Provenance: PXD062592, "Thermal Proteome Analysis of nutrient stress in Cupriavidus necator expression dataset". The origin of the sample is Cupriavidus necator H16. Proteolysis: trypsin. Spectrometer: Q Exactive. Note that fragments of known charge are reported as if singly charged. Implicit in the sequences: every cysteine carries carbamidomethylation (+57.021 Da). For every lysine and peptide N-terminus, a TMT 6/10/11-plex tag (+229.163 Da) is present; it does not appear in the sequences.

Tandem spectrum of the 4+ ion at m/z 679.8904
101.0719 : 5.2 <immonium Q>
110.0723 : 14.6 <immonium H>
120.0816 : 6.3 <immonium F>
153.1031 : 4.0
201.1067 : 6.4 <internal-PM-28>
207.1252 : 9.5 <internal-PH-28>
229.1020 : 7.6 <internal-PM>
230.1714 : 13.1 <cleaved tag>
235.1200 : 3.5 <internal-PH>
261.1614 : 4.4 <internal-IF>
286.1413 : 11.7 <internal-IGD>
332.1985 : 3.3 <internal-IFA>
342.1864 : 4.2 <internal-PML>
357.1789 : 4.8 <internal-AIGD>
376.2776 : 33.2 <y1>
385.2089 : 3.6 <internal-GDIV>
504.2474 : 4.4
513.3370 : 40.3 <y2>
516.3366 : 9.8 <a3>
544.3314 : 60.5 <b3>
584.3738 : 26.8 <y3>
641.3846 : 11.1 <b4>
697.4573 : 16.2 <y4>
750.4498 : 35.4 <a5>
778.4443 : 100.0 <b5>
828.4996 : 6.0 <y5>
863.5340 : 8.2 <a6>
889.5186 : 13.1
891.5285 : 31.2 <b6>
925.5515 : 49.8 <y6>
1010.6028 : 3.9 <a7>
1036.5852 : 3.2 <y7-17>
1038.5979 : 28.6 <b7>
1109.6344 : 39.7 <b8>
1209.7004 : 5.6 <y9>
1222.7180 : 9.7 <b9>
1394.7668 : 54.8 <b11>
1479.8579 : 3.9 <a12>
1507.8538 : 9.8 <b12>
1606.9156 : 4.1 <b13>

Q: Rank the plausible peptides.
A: TNVPHIFAIGDIVGQPMLAHK, probability 99%

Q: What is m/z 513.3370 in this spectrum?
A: m/z 513.3370 is labelled y2, which refers to the last 2 residues (HK), charge 1+.

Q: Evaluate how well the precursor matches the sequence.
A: Taking 679.8898 as the calculated m/z, the error equals +0.9 ppm.

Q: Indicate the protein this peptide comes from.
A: Dihydrolipoyl dehydrogenase (pdhL, Q0KBV8), residues 425 to 445.

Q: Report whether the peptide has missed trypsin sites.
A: No site was missed.